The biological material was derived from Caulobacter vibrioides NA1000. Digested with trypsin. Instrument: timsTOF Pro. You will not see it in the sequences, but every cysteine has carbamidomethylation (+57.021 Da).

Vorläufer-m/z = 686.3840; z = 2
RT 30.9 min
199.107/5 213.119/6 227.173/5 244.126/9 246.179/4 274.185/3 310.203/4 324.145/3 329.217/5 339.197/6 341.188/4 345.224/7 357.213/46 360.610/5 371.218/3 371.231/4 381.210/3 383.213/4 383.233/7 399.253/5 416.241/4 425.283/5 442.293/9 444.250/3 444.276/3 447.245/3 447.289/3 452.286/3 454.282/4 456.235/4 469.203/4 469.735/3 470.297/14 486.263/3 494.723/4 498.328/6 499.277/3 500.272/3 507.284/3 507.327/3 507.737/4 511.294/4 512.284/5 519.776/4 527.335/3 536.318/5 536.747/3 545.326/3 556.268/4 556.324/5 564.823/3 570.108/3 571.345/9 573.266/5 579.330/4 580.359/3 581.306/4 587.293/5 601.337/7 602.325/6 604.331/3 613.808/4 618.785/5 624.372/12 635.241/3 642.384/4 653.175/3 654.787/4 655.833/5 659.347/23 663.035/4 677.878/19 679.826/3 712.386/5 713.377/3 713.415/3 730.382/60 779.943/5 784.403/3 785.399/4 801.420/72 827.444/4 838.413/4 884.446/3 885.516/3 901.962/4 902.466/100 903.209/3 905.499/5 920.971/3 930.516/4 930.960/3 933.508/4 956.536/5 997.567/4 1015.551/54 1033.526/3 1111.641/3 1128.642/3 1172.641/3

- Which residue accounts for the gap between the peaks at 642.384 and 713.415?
  gap=71.031; residue=alanine (A); residue mass=71.037

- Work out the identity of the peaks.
    274.185 y2
  345.224 y3
  602.325 y5
  659.347 y6
  730.382 y7
  801.420 y8
  902.466 y9
  1015.551 y10
  1128.642 y11
  564.823 y11^2+
  244.126 b3
  357.213 b4
  470.297 b5
  571.345 b6
  642.384 b7
  713.415 b8
  784.403 y8-17
  499.277 y10-18^2+
  452.286 b5-18
  624.372 b7-18
  329.217 a4
  227.173 int(IL)

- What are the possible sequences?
  SGVILTAAGQEAVR [99%]